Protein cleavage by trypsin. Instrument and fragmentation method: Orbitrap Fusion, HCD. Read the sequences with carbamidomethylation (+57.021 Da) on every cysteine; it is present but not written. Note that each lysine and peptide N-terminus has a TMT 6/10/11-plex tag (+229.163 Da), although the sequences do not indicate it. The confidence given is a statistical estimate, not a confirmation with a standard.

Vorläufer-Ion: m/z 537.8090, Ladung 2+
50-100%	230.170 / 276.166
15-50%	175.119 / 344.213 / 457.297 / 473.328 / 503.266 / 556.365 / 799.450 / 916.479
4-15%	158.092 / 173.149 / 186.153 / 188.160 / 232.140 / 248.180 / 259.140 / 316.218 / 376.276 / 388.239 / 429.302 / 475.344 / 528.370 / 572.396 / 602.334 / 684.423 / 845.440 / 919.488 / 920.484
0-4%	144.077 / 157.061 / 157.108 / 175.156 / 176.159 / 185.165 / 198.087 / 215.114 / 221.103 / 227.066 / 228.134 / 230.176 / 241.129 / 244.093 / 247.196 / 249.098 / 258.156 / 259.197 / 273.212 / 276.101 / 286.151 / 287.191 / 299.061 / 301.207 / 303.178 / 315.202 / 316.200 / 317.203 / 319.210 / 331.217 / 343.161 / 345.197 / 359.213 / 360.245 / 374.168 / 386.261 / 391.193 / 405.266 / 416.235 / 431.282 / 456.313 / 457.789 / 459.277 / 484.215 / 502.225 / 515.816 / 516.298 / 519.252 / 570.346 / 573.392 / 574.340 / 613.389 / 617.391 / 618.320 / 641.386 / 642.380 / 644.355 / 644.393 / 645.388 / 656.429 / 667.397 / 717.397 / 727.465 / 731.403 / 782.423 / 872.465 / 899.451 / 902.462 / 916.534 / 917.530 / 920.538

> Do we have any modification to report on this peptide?
No, none to report.

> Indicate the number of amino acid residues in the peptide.
It has 7 residues.

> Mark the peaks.
* 157.108 = y1-H2O
* 158.092 = y1-NH3
* 175.119 = y1
* 228.134 = int(VQ)
* 230.170 = cleaved tag
* 244.093 = int(QD)
* 258.156 = y2-H2O
* 259.140 = y2-NH3
* 276.166 = y2
* 316.218 = a1
* 343.161 = int(VQD)
* 344.213 = b1
* 374.168 = y3-NH3
* 391.193 = y3
* 429.302 = a2
* 457.297 = b2
* 502.225 = y4-NH3
* 519.252 = y4
* 528.370 = a3
* 556.365 = b3
* 618.320 = y5
* 656.429 = a4
* 667.397 = b4-NH3
* 684.423 = b4
* 731.403 = y6
* 782.423 = b5-NH3
* 799.450 = b5

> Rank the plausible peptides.
NLVQDTR
Confidence: 0.99

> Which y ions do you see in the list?
y1, y2, y3, y4, y5 and y6.

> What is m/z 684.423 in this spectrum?
Peak at m/z 684.423, assigned b4: the first 4 residues (NLVQ), charge 1+.